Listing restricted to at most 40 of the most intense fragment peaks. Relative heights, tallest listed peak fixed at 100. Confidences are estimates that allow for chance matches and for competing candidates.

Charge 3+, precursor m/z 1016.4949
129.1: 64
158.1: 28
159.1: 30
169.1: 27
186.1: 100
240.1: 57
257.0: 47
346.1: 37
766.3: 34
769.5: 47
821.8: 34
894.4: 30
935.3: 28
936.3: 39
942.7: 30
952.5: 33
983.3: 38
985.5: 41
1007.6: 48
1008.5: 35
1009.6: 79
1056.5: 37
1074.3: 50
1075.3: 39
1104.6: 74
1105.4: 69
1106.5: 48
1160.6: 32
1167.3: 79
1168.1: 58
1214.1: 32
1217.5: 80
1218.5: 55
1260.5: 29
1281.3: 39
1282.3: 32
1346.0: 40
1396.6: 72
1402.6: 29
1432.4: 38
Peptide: NAATEDLWESLEQASGKPIAAVMNSWTK
How sure: 90%
Molecular formula: C133H207N35O45S; Monoisotopic mass: 3046.4706 Da; Precursor mass error: -2.5 ppm; Explained intensity: 55%; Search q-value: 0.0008; Protein match: Aminopeptidase (LOC733291, A4IFW8); Position in protein: 468-495; Neutral mass: 3046.463 Da; Order not shown by the fragments: N1-A2, T4-E5, D6-L7, S10-S15, G16-K17, P18-I19, A21-V22, M23-K28
Assignments: y1-H2O or b3++ (129.1), a2 (158.1), Imm-W (159.1), b2-NH3 (169.1), b2 (186.1), b3 (257.0), y6 (766.3), y8 (936.3), y9 (1007.6), y9 13C (1008.5), y19++ (1009.6), b20++ (1056.5), y20++ (1074.3), y21++ (1167.3), y11 (1217.5), y11 13C (1218.5), y23++ (1281.3), y24++ or y12 (1346.0), y25++ (1396.6), y13 (1402.6)

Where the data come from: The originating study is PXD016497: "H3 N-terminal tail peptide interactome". Species sampled: Xenopus laevis. Sample conditions: material: egg extract; extract: biotinylated H3.3 N-terminal tail peptide pull-down, streptavidin beads. Digestion enzyme: trypsin. Fragmentation by HCD; spectra measured on Orbitrap Fusion. Fragment tolerance: 0.5 m/z.